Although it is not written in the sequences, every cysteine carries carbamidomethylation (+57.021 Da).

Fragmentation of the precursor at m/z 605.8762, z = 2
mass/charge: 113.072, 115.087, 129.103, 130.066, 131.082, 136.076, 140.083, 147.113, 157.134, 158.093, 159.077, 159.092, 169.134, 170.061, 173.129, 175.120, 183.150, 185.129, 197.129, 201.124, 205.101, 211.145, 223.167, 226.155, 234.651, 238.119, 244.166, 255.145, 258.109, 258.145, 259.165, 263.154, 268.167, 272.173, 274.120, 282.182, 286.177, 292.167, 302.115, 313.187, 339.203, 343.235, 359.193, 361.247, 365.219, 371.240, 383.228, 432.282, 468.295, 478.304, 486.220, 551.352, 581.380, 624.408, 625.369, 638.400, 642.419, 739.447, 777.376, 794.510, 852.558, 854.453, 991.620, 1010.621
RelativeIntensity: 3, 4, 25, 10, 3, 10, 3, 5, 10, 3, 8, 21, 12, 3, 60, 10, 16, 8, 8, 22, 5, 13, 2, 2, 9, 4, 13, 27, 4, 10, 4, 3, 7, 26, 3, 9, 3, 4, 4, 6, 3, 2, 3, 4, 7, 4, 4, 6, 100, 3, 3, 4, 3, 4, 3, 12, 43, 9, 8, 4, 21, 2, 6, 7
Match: SLGTPIPLATLK (99%)
Mods: none; Elemental formula: C56H99N13O16; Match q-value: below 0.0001; Source protein: Uncharacterized protein (HMPREF9195_00888, A0AA87NR89); Position in protein: 359-370; Neutral mass: 1209.738 Da; Residues the ladder does not order: S1-L2, P5-I6, P7-L8, T10-L11
Annotated peaks:
129.103 → y1-H2O+
131.082 → internal GT-CO
147.113 → y1+
157.134 → internal LA-CO
159.077 → internal GT
173.129 → a2+
183.150 → internal PI-CO
185.129 → internal LA
201.124 → b2+
211.145 → internal PI
258.145 → b3+
268.167 → internal LAT-H2O
282.182 → internal PLA
286.177 → internal LAT
343.235 → y3-H2O+
359.193 → b4+
361.247 → y3+
383.228 → internal PLAT
432.282 → y4+
624.408 → y6-H2O+
642.419 → y6+
852.558 → y8+
1010.621 → y10+
Likely co-fragmented peptide: YKAGEIDWDTGIPVPR/3 at m/z 606.31, with y1+ 175.120, y2+ 272.173, b2+ 292.167, y3+ 371.240, y4+ 468.295, y5+ 581.380, y6+ 638.400, y7+ 739.447, b7+ 777.376

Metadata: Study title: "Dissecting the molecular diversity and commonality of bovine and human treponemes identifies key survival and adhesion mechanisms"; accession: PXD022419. Sample details: material: cell pellet. Digestion of the proteins employed trypsin. Instrument for these spectra: Q Exactive.